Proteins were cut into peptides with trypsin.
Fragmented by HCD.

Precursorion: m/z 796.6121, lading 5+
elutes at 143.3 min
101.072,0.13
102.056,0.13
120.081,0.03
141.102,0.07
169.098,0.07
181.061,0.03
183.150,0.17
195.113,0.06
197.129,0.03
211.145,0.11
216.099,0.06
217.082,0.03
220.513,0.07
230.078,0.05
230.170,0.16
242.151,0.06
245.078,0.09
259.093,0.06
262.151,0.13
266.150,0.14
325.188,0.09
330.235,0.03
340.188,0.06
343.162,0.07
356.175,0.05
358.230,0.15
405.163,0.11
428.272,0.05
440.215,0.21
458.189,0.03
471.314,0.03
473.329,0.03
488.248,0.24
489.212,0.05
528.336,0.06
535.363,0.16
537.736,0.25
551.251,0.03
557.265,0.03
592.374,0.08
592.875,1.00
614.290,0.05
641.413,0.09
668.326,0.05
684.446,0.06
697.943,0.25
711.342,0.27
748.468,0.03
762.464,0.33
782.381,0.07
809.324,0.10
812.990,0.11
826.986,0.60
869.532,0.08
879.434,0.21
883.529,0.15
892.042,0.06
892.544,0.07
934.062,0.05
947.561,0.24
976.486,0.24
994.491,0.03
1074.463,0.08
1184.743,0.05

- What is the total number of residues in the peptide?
  32 residues in total.

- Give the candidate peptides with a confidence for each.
  1. (+229.16)-QLGLAK(+229.16)DPLEEIQPLNDLDESQPPAPGS(+79.97)PESR, probability 99%

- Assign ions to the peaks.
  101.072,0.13 [imm Q]
102.056,0.13 [imm E]
120.081,0.03 [unassigned]
141.102,0.07 [internal-PA-CO]
169.098,0.07 [internal-PA]
181.061,0.03 [unassigned]
183.150,0.17 [internal-PL-CO]
195.113,0.06 [internal-PP]
197.129,0.03 [unassigned]
211.145,0.11 [internal-PL]
216.099,0.06 [internal-SQ]
217.082,0.03 [internal-ES]
220.513,0.07 [unassigned]
230.078,0.05 [internal-ND]
230.170,0.16 [cleaved tag]
242.151,0.06 [internal-IQ]
245.078,0.09 [internal-DE]
259.093,0.06 [internal-EE]
262.151,0.13 [y(2)]
266.150,0.14 [internal-PPA]
325.188,0.09 [internal-PLN]
330.235,0.03 [a(1)]
340.188,0.06 [internal-PLE]
343.162,0.07 [internal-LND]
356.175,0.05 [y(7)-H3PO4^2]
358.230,0.15 [b(1)]
405.163,0.11 [y(7)^2]
428.272,0.05 [unassigned]
440.215,0.21 [internal-PLND]
458.189,0.03 [internal-NDLD]
471.314,0.03 [b(2)]
473.329,0.03 [unassigned]
488.248,0.24 [y(4)]
489.212,0.05 [y(9)^2]
528.336,0.06 [b(3)]
535.363,0.16 [b(6)^2]
537.736,0.25 [y(10)^2]
551.251,0.03 [unassigned]
557.265,0.03 [y(5)-H3PO4]
592.374,0.08 [unassigned]
592.875,1.00 [b(7)^2]
614.290,0.05 [y(6)-H3PO4]
641.413,0.09 [unassigned]
668.326,0.05 [internal-PLNDLD]
684.446,0.06 [unassigned]
697.943,0.25 [b(9)^2]
711.342,0.27 [y(7)-H3PO4]
748.468,0.03 [unassigned]
762.464,0.33 [b(10)^2]
782.381,0.07 [y(8)-H3PO4]
809.324,0.10 [y(7)]
812.990,0.11 [unassigned]
826.986,0.60 [b(11)^2]
869.532,0.08 [unassigned]
879.434,0.21 [y(9)-H3PO4]
883.529,0.15 [b(12)^2]
892.042,0.06 [unassigned]
892.544,0.07 [unassigned]
934.062,0.05 [unassigned]
947.561,0.24 [b(13)^2]
976.486,0.24 [y(10)-H3PO4]
994.491,0.03 [unassigned]
1074.463,0.08 [y(10)]
1184.743,0.05 [b(7)]

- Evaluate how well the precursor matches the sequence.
  From the calculated m/z, 796.6079, an error of +5.3 ppm follows.

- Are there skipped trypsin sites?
  Cleavage did not occur after K6; the total is 1.

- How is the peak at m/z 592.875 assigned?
  That's b(7)^2 at m/z 592.875, in other words the first 7 residues (QLGLAKD), charge 2+.

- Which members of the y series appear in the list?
  y2, y4, y7, y9 and y10.